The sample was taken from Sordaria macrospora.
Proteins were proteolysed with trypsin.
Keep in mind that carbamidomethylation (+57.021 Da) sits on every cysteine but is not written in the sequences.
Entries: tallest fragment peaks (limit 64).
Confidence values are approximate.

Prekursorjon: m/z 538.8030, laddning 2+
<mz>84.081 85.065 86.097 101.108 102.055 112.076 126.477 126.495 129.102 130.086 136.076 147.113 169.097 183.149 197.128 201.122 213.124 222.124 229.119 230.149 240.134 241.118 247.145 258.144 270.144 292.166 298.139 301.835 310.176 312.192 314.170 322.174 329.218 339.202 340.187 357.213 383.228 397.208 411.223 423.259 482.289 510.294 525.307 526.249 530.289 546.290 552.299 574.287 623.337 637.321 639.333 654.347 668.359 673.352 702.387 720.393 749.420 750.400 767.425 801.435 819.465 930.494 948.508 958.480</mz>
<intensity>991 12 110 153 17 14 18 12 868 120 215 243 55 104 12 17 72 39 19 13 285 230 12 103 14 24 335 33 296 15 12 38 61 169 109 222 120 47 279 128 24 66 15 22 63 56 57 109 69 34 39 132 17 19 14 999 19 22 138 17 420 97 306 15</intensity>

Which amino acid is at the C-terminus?
K = lysine.

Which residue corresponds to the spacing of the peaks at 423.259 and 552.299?
Gap of 129.040 observed, consistent with residue mass 129.043 for glutamate (E).

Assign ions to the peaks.
imm K-NH3: 84.08
imm L/I: 86.10
a1: 101.11
imm E: 102.06
y1-H2O: 129.10
y1-NH3: 130.09
imm Y: 136.08
y1: 147.11
internal-PA: 169.10
internal-VP: 197.13
internal-EV-CO: 201.12
internal-EV: 229.12
a2: 230.15
b2-H2O: 240.13
b2-NH3: 241.12
b2: 258.14
y2-H2O: 292.17
internal-PAE: 298.14
y2: 310.18
internal-AEI: 314.17
a3: 329.22
b3-H2O: 339.20
b3-NH3: 340.19
b3: 357.21
internal-EVPA: 397.21
internal-PAEI: 411.22
y3: 423.26
b5: 525.31
precursor-NH3++: 530.29
y4: 552.30
internal-PAEIY: 574.29
y5: 623.34
b6-NH3: 637.32
b6: 654.35
y6-H2O: 702.39
y6: 720.39
b7-H2O: 749.42
b7-NH3: 750.40
b7: 767.43
y7: 819.47
b8: 930.49
y8: 948.51

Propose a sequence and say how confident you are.
KEVPAEIYK
Estimated probability: 99%

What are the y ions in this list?
y1, y2, y3, y4, y5, y6, y7 and y8.

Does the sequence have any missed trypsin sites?
After K1; 1 in total.